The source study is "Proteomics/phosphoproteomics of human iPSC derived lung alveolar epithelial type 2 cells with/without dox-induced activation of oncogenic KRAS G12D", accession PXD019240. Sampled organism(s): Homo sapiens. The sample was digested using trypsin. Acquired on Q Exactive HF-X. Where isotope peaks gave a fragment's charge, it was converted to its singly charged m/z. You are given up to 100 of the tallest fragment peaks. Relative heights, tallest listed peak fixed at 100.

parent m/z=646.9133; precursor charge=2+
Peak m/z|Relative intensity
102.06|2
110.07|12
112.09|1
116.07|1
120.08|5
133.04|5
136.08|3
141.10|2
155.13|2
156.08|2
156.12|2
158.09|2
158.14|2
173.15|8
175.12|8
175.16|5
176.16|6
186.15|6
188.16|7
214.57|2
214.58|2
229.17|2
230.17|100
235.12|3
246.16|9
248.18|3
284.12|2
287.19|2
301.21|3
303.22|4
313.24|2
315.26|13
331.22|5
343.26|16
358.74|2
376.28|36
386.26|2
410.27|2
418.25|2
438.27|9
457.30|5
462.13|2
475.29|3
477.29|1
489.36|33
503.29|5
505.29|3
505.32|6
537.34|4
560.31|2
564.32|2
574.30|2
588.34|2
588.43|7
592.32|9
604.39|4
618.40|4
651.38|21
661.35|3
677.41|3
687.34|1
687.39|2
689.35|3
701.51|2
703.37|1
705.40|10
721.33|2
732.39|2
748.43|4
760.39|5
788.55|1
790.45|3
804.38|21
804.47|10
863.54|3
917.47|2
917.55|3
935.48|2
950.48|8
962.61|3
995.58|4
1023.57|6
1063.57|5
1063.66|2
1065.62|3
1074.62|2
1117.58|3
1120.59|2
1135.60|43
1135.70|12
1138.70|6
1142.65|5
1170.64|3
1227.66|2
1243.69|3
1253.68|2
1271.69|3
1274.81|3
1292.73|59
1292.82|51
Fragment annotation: y1 at 376.28; y2 at 489.36; y3 at 588.43; y4 at 701.51; y5 at 788.55; y7 at 962.61; b1 at 331.22; b2 at 418.25; b3 at 505.29; b4 at 592.32; b5 at 705.40; b6 at 804.47; b7 at 917.55; y5-NH3^2 at 386.26; b4-H2O at 574.30; b5-H2O at 687.39; a1 at 303.22; a3 at 477.29; a4 at 564.32; a5 at 677.41; precursor at 1292.82; cleaved tag at 230.17
Putative IDs:
- [TMT6plex]-TSSSIVLK[TMT6plex] (confidence 0.99)
Molecular formula: C52[13C]8H107N11[15N]2O17
Monoisotopic mass: 1291.8117 Da
Mass error: +0.3 ppm
Matched intensity: 40%
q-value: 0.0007
Protein: E3 ubiquitin-protein ligase LNX (LNX1, Q8TBB1)
Protein positions: 581-588
Neutral mass: 1291.812 Da